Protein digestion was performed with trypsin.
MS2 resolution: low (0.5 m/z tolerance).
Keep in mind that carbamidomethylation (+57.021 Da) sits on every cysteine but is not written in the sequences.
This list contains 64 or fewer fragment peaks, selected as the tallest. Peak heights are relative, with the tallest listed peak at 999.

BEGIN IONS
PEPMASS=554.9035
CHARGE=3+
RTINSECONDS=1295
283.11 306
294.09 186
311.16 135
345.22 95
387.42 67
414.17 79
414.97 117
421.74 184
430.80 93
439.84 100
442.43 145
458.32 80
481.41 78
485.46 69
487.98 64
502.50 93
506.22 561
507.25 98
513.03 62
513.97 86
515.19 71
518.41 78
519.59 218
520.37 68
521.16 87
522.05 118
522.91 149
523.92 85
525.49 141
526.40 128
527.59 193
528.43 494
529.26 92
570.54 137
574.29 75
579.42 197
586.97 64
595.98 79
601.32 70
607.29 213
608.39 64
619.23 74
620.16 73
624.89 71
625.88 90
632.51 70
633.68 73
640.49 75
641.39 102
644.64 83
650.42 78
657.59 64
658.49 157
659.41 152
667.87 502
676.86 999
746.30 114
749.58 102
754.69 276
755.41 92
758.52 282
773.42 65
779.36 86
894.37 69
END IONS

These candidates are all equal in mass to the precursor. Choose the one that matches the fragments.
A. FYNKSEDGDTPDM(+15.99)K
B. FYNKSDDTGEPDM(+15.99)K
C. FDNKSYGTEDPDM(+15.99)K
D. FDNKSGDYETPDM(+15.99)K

Answer: A

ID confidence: firm, 99%
Explained peaks:
ion	m/z
a2	283.11
y2	294.09
b2	311.16
y4	506.22
y4 isotope	507.25
b9++	528.43
b10++	579.42
y5	607.29
y5 isotope	608.39
b5	640.49
y12-H2O++	667.87
y12++	676.86
y13++	758.52
y7	779.36
y8	894.37